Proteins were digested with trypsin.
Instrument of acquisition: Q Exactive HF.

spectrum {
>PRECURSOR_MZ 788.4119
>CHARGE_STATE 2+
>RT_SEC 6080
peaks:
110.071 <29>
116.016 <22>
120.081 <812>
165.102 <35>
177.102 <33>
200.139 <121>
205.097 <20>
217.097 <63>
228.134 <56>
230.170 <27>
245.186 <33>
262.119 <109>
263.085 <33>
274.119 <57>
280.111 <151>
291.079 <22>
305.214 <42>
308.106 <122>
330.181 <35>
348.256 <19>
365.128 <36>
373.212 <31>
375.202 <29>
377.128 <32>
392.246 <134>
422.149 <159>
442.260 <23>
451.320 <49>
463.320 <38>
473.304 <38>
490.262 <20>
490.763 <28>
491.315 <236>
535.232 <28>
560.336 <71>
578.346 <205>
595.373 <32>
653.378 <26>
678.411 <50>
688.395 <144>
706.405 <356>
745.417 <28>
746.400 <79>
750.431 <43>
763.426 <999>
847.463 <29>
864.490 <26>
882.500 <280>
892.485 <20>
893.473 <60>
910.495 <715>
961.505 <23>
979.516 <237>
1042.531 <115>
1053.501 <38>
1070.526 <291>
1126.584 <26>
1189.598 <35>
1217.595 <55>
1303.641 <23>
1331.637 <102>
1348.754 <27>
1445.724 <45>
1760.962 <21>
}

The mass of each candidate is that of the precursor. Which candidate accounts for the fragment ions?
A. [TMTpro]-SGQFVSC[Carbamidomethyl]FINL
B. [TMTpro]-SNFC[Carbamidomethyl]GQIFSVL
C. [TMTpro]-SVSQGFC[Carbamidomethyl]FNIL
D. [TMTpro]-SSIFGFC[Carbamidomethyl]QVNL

Final answer: C, [TMTpro]-SVSQGFC[Carbamidomethyl]FNIL. Ion types: b and y; matched: 4 for A, 5 for B, 10 for C and 1 for D.

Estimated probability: 99%
Matched peaks: 120.081 (Imm-F), 177.102 (int. GF-CO), 200.139 (int. NI-CO), 205.097 (int. GF), 228.134 (int. NI), 245.186 (y2), 262.119 (int. FN), 280.111 (int. FC[Carbamidomethyl]-CO), 305.214 (cleaved tag), 308.106 (int. FC[Carbamidomethyl]), 365.128 (int. GFC[Carbamidomethyl]), 375.202 (int. FNI), 392.246 (b1), 422.149 (int. C[Carbamidomethyl]FN), 463.320 (a2), 473.304 (b2-H2O), 491.315 (b2), 535.232 (int. C[Carbamidomethyl]FNI), 560.336 (b3-H2O), 578.346 (b3), 678.411 (a4), 688.395 (b4-H2O), 706.405 (b4), 745.417 (b5-H2O), 746.400 (b5-NH3), 763.426 (b5), 882.500 (a6), 892.485 (b6-H2O), 893.473 (b6-NH3), 910.495 (b6), 1042.531 (a7), 1053.501 (b7-NH3), 1070.526 (b7), 1189.598 (a8), 1217.595 (b8), 1303.641 (a9), 1331.637 (b9)